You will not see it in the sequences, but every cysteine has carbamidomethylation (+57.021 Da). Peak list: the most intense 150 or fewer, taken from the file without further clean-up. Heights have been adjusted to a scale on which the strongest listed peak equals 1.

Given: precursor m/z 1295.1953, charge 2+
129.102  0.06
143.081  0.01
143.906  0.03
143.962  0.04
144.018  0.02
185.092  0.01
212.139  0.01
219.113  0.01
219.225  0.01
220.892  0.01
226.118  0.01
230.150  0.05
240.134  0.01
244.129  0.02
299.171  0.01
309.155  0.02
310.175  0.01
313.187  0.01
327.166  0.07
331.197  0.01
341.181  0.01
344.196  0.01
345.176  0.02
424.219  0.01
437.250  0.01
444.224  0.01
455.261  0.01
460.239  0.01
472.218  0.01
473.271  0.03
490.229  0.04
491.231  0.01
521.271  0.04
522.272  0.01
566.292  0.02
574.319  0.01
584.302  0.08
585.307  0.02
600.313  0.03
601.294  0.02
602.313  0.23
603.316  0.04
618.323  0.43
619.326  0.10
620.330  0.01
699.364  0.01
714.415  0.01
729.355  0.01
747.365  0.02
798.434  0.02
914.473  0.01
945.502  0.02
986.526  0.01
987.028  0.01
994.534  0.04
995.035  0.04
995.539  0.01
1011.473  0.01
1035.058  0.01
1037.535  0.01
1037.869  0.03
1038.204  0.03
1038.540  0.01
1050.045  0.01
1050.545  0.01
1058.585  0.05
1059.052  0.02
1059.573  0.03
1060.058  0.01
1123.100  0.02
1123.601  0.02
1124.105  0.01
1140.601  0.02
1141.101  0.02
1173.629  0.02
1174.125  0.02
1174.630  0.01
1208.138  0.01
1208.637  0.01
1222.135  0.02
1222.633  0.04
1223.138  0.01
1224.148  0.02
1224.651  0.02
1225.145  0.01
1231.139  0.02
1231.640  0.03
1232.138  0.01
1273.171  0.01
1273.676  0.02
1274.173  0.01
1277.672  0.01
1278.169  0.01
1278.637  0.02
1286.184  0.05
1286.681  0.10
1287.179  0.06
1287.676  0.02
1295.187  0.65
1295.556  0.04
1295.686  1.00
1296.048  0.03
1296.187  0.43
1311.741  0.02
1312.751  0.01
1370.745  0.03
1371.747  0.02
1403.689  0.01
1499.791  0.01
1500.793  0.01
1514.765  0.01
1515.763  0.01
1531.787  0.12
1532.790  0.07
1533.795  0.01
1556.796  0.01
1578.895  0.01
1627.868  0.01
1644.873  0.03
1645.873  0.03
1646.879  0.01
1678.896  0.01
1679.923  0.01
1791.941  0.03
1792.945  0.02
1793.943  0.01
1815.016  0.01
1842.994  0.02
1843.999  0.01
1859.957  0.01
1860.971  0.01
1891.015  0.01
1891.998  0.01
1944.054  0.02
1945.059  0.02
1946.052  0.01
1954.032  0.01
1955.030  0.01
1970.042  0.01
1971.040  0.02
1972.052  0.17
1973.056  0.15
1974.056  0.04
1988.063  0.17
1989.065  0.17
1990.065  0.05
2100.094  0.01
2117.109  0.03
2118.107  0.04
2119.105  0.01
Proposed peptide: AATTKEPVFIPRPGITYEPPNYK 0.99
Modifications: none; Chemical formula: C121H185N29O34; Calculated monoisotopic mass: 2588.3639 Da; Share of listed intensity explained: 89%
Peak labels:
- y1-18, 129.102
- b2, 143.081
- TK-18 internal, 212.139
- b3-18, 226.118
- TK internal, 230.150
- b3, 244.129
- PPN internal, 309.155
- y2, 310.175
- TTK-18 internal, 313.187
- b4-18, 327.166
- TTK internal, 331.197
- PVF internal, 344.196
- b4, 345.176
- y3, 424.219
- b5-18, 455.261
- TTKE internal, 460.239
- PPNY internal, 472.218
- b5, 473.271
- y4, 521.271
- y4 isotope, 522.272
- a6, 574.319
- b6-18, 584.302
- b6-18 isotope, 585.307
- y5-17, 601.294
- b6, 602.313
- b6 isotope, 603.316
- y5, 618.323
- y5 isotope, 619.326
- y5 2nd isotope, 620.330
- b7, 699.364
- y6-18, 729.355
- y6, 747.365
- b8, 798.434
- b9, 945.502
- b18^2+, 986.526
- b18^2+ isotope, 987.028
- y17^2+, 994.534
- y17^2+ isotope, 995.035
- y17^2+ 2nd isotope, 995.539
- y8, 1011.473
- b19^2+, 1035.058
- y18-18^2+, 1050.045
- y18-18^2+ isotope, 1050.545
- b10, 1058.585
- y18^2+, 1059.052
- y19^2+, 1123.100
- y19^2+ isotope, 1123.601
- y19^2+ 2nd isotope, 1124.105
- b21^2+, 1140.601
- b21^2+ isotope, 1141.101
- y20^2+, 1173.629
- y20^2+ isotope, 1174.125
- y20^2+ 2nd isotope, 1174.630
- b22^2+, 1222.135
- b22^2+ isotope, 1222.633
- b22^2+ 2nd isotope, 1223.138
- y21^2+, 1224.148
- y21^2+ isotope, 1224.651
- y21^2+ 2nd isotope, 1225.145
- y11, 1278.637
- precursor-18^2+, 1286.184
- precursor-17^2+, 1286.681
- precursor-17^2+ isotope, 1287.179
- precursor-17^2+ 2nd isotope, 1287.676
- precursor^2+, 1295.187
- precursor^2+ isotope, 1295.686
- precursor^2+ 2nd isotope, 1296.187
- b12, 1311.741
- b12 isotope, 1312.751
- y13-17, 1514.765
- y13-17 isotope, 1515.763
- y13, 1531.787
- y13 isotope, 1532.790
- y13 2nd isotope, 1533.795
- b15, 1578.895
- y14, 1644.873
- y14 isotope, 1645.873
- y14 2nd isotope, 1646.879
- y15, 1791.941
- y15 isotope, 1792.945
- y15 2nd isotope, 1793.943
- a17, 1815.016
- b17, 1842.994
- b17 isotope, 1843.999
- y16, 1891.015
- a18, 1944.054
- a18 isotope, 1945.059
- a18 2nd isotope, 1946.052
- b18-18, 1954.032
- b18-18 isotope, 1955.030
- y17-18, 1970.042
- y17-17, 1971.040
- b18, 1972.052
- b18 isotope, 1973.056
- b18 2nd isotope, 1974.056
- y17, 1988.063
- y17 isotope, 1989.065
- y17 2nd isotope, 1990.065
- y18, 2117.109
- y18 isotope, 2118.107
- y18 2nd isotope, 2119.105

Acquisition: Sample: Homo sapiens. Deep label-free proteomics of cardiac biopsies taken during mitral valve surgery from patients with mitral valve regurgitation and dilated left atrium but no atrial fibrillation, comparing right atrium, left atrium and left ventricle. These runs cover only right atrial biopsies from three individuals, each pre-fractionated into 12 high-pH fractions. Conditions of this sample: material: right atrium biopsy; clinical group: mitral valve regurgitation; fraction: 4. The digestion used trypsin. Measured on Q Exactive (HCD).